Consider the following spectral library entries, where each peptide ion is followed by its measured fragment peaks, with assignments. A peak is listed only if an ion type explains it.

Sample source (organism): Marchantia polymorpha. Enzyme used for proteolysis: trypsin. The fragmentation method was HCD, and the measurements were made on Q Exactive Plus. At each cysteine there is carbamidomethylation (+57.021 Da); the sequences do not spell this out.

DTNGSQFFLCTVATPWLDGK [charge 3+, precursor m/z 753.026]
	101.071=5 <imm. Q>
	120.080=62 <imm. F>
	129.102=11 <y1-H2O>
	130.085=4 <y1-NH3>
	133.042=24 <imm. C(cam)>
	143.117=4 <VA-CO internal>
	147.112=7 <y1>
	159.091=8 <imm. W>
	171.112=5 <VA internal>
	172.070=4 <NG internal>
	173.091=4 <AT internal>
	173.127=12 <TV-CO internal>
	183.111=6 <TV-H2O internal>
	189.086=22 <a2>
	199.070=9 <b2-H2O>
	201.122=11 <TV internal>
	204.133=22 <y2>
	216.096=5 <TN internal>
	217.081=19 <b2>
	233.163=5 <FL-CO internal>
	234.089=6 <CT-CO internal>
	244.073=7 <CT-H2O internal>
	256.143=6 <PW-CO internal>
	261.160=4 <FL internal>
	262.083=6 <CT internal>
	272.159=4 <TVA internal>
	273.118=4 <TNG internal>
	274.120=7 <LC internal>
	276.132=4 <QF internal>
	284.137=19 <PW internal>
	295.142=8 <FF internal>
	313.113=5 <b3-H2O>
	319.159=23 <y3>
	331.124=4 <b3>
	358.192=10 <y6 2+>
	361.151=4 <CTV internal>
	385.183=5 <TPW internal>
	387.159=3 <NGSQ internal>
	388.145=5 <b4>
	397.221=7 <PWL internal>
	408.714=3 <y7 2+>
	421.186=4 <FLC internal>
	423.200=4 <QFF internal>
	432.243=25 <y4>
	457.169=4 <b5-H2O>
	475.171=5 <b5>
	512.248=26 <PWLD internal>
	585.222=6 <b6-H2O>
	586.214=4 <b6-NH3>
	603.233=7 <b6>
	618.325=10 <y5>
	697.360=7 <y6-H2O>
	715.374=100 <y6>
	732.292=8 <b7-H2O>
	733.271=9 <b7-NH3>
	750.299=19 <b7>
	798.404=6 <y7-H2O>
	816.421=39 <y7>
	869.453=14 <y8-H2O>
	879.364=11 <b8-H2O>
	880.342=12 <b8-NH3>
	887.458=78 <y8>
	897.369=20 <b8>
	968.513=4 <y9-H2O>
	986.522=21 <y9>
	992.434=7 <b9-H2O>
	993.419=8 <b9-NH3>
	1010.441=11 <b9>
	1087.575=16 <y10>
	1229.583=5 <y11-H2O>
	1247.601=8 <y11>
	1253.508=5 <b11-H2O>
	1254.495=4 <b11-NH3>
Confidence in the match: 99%

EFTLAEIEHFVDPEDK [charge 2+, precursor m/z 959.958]
	110.071=2 <imm. H>
	120.080=7 <imm. F>
	129.102=6 <y1-H2O>
	130.086=6 <y1-NH3>
	147.112=13 <y1>
	185.128=4 <LA internal>
	187.143=3 <TL-CO internal>
	197.127=2 <TL-H2O internal>
	199.106=2 <PE-CO internal>
	201.087=4 <AE internal>
	215.139=4 <TL internal>
	227.102=4 <PE internal>
	244.128=3 <y2-H2O>
	249.122=14 <a2>
	259.108=5 <b2-H2O>
	262.139=30 <y2>
	268.164=2 <TLA-H2O internal>
	277.117=13 <b2>
	286.174=2 <TLA internal>
	342.129=8 <DPE internal>
	360.155=20 <b3-H2O>
	373.169=2 <y3-H2O>
	378.165=19 <b3>
	391.182=3 <y3>
	415.219=3 <TLAE internal>
	470.225=5 <y4-H2O>
	473.238=9 <b4-H2O>
	488.234=100 <y4>
	491.250=3 <b4>
	499.226=6 <HFVD internal>
	534.290=2 <a5>
	544.272=6 <b5-H2O>
	562.286=5 <b5>
	603.260=12 <y5>
	673.317=7 <b6-H2O>
	679.315=2 <y11 2+>
	691.328=8 <b6>
	702.330=6 <y6>
	714.835=5 <y12 2+>
	771.378=6 <y13 2+>
	786.399=2 <b7-H2O>
	804.415=3 <b7>
	821.902=8 <y14 2+>
	849.398=12 <y7>
	895.430=3 <y15 2+>
	933.448=2 <b8>
	950.949=12 <precursor-H2O 2+>
	986.454=14 <y8>
	1042.518=2 <a9>
	1052.508=2 <b9-H2O>
	1070.516=7 <b9>
	1097.488=3 <y9-H2O>
	1115.496=15 <y9>
	1199.569=2 <b10-H2O>
	1217.582=7 <b10>
	1228.582=12 <y10>
	1298.632=2 <b11-H2O>
	1316.648=7 <b11>
	1339.606=4 <y11-H2O>
	1357.623=13 <y11>
	1413.663=8 <b12-H2O>
	1428.661=17 <y12>
	1431.675=32 <b12>
	1541.756=5 <y13>
	1642.794=4 <y14>
	1657.774=2 <b14>
	1772.783=3 <b15>
Confidence in the match: 99%

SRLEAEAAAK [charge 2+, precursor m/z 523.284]
	101.108=5 <imm. K>
	102.055=4 <imm. E>
	112.087=3 <imm. R-NH3>
	129.102=100 <y1-H2O>
	130.086=41 <y1-NH3>
	147.112=68 <y1>
	200.139=11 <y2-H2O>
	201.122=4 <y2-NH3>
	218.149=46 <y2>
	227.114=9 <b2-NH3>
	244.140=5 <b2>
	289.186=12 <y3>
	343.677=3 <b6 2+>
	360.223=16 <y4>
	370.188=3 <b7-H2O 2+>
	379.195=17 <b7 2+>
	414.713=8 <b8 2+>
	486.267=5 <b4>
	514.276=6 <precursor-H2O 2+>
	557.302=4 <b5>
	560.302=6 <y6>
	658.347=3 <a6>
	686.345=32 <b6>
	689.342=5 <y7>
	729.391=6 <a7>
	757.379=49 <b7>
	800.425=21 <a8>
	802.427=10 <y8>
	828.419=74 <b8>
	871.461=24 <a9>
	899.455=50 <b9>
Confidence in the match: 99%